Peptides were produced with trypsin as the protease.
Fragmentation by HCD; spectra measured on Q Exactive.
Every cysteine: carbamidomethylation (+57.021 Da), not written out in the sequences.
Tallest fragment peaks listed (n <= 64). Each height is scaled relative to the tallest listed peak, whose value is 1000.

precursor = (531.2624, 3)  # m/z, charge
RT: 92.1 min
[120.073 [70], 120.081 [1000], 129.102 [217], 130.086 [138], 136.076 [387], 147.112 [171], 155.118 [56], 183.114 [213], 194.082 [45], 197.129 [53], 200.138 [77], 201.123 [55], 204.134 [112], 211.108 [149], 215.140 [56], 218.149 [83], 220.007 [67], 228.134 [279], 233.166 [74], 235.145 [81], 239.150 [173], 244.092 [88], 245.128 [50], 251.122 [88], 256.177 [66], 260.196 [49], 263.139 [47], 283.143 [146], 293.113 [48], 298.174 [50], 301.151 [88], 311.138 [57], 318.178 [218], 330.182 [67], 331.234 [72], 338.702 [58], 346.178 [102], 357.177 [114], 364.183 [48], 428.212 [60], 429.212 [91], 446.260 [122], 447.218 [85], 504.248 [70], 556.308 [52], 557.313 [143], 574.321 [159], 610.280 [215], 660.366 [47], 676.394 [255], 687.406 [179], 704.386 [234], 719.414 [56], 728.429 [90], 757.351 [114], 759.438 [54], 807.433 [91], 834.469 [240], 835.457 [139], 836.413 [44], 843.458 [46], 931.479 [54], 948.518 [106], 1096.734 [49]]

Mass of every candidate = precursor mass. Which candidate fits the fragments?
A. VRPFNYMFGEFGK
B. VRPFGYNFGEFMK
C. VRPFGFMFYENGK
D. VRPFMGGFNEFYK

It's C: VRPFGFMFYENGK.

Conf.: secure
Assignments: 120.081 [b2-NH3 2+], 136.076 [Imm-Y], 676.394 [a6], 704.386 [b6], 318.178 [y3], 129.102 [y1-H2O], 610.280 [y5], 239.150 [b2-NH3], 147.112 [y1], 283.143 [internal FY-CO], 557.313 [b5], 130.086 [y1-NH3], 757.351 [y6], 204.134 [y2], 429.212 [y4-H2O], 301.151 [y3-NH3], 244.092 [internal EN], 447.218 [y4], 256.177 [b2], 311.138 [internal FY], 245.128 [internal PF], 293.113 [internal YE]